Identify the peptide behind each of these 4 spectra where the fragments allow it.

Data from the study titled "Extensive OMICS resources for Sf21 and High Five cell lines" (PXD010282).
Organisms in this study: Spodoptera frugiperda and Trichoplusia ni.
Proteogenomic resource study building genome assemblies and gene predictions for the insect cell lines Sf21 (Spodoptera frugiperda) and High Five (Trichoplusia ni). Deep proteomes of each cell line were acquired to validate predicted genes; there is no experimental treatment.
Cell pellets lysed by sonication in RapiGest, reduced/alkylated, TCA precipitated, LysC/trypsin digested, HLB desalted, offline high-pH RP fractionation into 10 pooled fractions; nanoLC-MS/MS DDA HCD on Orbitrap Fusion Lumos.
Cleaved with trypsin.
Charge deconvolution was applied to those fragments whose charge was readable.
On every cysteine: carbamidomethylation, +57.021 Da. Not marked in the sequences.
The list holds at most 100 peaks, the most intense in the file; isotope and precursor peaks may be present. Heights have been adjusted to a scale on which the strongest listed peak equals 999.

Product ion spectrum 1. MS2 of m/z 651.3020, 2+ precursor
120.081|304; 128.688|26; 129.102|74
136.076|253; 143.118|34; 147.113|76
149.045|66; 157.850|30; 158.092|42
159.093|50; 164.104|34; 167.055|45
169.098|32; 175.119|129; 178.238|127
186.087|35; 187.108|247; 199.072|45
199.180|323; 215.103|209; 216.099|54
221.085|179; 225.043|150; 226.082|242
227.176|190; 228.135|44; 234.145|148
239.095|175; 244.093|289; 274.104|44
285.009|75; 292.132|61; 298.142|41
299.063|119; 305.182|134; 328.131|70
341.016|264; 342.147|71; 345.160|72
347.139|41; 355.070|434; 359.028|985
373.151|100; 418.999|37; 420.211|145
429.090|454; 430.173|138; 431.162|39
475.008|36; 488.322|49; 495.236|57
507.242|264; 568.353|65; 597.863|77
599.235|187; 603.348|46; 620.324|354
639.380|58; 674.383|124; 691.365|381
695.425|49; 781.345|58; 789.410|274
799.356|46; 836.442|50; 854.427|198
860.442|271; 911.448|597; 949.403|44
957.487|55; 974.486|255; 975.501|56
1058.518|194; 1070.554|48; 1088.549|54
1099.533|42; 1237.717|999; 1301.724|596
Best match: ENFGYALSDASK
Match probability: 0.99
Neutral mass: 1300.589 Da
What each peak is: 911.448 y(9), 691.365 y(7), 620.324 y(6), 120.081 immonium F, 244.093 b(2), 507.242 y(5), 136.076 immonium Y, 226.082 b(2)-H2O, 854.427 y(8), 1058.518 y(10), 234.145 y(2), 420.211 y(4), 430.173 b(4)-H2O, 305.182 y(3), 373.151 b(3)-H2O, 147.113 y(1), 129.102 y(1)-H2O, 292.132 int. GYA, 216.099 a(2), 274.104 int. SDA, 431.162 b(4)-NH3

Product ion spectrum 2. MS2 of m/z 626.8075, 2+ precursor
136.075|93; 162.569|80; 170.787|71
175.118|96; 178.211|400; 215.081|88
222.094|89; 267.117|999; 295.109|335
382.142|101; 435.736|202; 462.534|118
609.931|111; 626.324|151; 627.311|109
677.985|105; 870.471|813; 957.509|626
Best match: MYSPEQQQIK picked at isotope +1
Match probability: 0.60
Neutral mass: 1251.600 Da (M+1 peak)
What each peak is: 267.117 a(2), 870.471 y(7), 957.509 y(8), 295.109 b(2), 435.736 y(7)++, 382.142 b(3), 136.075 immonium Y

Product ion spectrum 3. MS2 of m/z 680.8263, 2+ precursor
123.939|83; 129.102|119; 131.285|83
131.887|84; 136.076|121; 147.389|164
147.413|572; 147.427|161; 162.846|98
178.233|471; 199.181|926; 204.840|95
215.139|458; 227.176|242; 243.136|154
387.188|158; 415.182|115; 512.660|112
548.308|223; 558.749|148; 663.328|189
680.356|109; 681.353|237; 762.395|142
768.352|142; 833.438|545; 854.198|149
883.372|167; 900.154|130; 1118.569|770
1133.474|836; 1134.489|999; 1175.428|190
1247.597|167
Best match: IISYDSYQNEK picked at isotope +1
Match probability: 0.80
Neutral mass: 1359.638 Da (M+1 peak)
What each peak is: 199.181 a(2), 1133.474 y(9), 227.176 b(2), 883.372 y(7), 768.352 y(6), 136.076 immonium Y, 129.102 y(1)-H2O

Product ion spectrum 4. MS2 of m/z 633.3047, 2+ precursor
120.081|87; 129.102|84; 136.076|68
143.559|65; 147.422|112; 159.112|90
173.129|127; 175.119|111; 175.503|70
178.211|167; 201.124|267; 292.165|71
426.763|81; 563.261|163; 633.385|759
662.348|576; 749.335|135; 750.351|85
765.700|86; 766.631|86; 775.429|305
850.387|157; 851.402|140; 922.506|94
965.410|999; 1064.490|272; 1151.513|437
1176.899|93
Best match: LSVDTWCEVR picked at isotope +1
Match probability: 0.99
Protein's organism: Trichoplusia ni; Neutral mass: 1264.595 Da (M+1 peak)
What each peak is: 965.410 y(7), 1151.513 y(9), 1064.490 y(8), 201.124 b(2), 563.261 y(4), 850.387 y(6), 749.335 y(5), 173.129 a(2), 175.119 y(1)